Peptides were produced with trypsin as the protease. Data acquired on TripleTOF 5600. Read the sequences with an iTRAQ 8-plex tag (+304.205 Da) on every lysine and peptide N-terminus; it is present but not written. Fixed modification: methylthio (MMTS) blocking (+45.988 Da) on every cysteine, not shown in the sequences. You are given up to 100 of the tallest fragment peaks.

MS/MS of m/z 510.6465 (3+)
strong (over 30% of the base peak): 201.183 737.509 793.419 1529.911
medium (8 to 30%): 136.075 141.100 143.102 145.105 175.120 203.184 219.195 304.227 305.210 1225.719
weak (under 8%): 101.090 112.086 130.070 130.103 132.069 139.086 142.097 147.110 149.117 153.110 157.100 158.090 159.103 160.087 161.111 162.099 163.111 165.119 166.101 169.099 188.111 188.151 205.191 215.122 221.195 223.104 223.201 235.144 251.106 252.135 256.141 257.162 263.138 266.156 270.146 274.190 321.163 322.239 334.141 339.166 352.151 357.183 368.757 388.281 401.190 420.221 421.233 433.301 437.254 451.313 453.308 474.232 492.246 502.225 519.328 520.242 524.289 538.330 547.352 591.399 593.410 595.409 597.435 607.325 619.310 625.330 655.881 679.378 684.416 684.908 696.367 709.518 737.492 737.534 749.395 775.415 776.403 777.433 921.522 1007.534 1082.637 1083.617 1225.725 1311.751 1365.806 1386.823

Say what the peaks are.
112.086 Imm-R-NH3
136.075 Imm-Y
158.090 y1-NH3+
175.120 y1+
252.135 PAT-H2O internal
257.162 y2-NH3+
270.146 PAT internal
274.190 y2+
334.141 TSY-H2O internal
352.151 TSY internal
420.221 y3-NH3+
437.254 y3+
453.308 b3++
520.242 PATSY internal
524.289 y4+
538.330 b5-H2O++
547.352 b5++
607.325 y5-H2O+
619.310 PATSYV internal
625.330 y5+
696.367 y6+
709.518 a1+
737.509 b1+
775.415 y7-H2O+
776.403 y7-NH3+
793.419 y7+

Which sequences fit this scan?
{"KPATSYVR": 0.99}